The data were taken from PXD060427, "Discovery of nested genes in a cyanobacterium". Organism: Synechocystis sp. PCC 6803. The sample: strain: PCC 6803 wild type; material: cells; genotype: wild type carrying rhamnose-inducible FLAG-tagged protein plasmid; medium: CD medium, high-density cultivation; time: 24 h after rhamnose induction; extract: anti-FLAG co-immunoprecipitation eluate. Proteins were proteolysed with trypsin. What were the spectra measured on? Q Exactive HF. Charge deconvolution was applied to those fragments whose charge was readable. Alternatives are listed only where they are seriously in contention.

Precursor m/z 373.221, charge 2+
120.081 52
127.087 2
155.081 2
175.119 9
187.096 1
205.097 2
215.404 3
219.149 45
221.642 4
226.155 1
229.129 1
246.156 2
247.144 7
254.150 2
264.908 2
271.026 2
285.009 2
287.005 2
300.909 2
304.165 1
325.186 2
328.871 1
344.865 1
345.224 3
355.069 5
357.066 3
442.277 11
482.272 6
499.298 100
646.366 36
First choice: VFGPVAR
Estimated confidence: firm, 99%
Formula: C35H56N10O8; Matched intensity: 92%; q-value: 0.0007; Organism: Synechocystis sp.; Precursor neutral mass: 744.427 Da; Residues the ladder does not order: none
Fragment annotation:
499.298: y5
120.081: Imm-F
219.149: a2
646.366: y6
442.277: y4
175.119: y1
247.144: b2
482.272: b5-H2O
221.642: y4 2+
345.224: y3
155.081: int. GP
127.087: int. GP-CO
246.156: y2
254.150: int. GPV
205.097: int. FG
325.186: int. GPVA
304.165: b3